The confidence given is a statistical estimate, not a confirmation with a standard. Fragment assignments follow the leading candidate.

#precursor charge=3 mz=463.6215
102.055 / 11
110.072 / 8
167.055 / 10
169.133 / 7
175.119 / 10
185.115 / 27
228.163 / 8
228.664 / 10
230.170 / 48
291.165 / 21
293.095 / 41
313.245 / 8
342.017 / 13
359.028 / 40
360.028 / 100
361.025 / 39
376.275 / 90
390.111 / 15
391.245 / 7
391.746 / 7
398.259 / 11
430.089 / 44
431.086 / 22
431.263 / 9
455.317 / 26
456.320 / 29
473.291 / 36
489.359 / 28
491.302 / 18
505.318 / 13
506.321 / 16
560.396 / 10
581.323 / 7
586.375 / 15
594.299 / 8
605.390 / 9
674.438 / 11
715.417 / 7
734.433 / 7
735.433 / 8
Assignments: y(1) at 376.28 | y(2) at 489.36 | y(3) at 560.40 | y(4) at 674.44 | b(2) at 473.29 | b(3) at 586.38 | b(4) at 715.42 | Imm-E at 102.06 | whole tag at 230.17
Candidate: DK[+229.1629]IENAIK[+229.1629]
Assignment confidence: 0.99
Molecular formula: C56[13C]8H111N13[15N]2O18; Calculated monoisotopic mass: 1387.8441 Da; Precursor error: -1.0 ppm; Observed mass: 1387.843 Da

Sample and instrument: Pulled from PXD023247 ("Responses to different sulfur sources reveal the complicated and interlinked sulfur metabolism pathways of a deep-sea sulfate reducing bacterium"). Biological source: Oceanidesulfovibrio marinus. Proteins were cut into peptides with trypsin. Which instrument and fragmentation? Q Exactive Plus and HCD.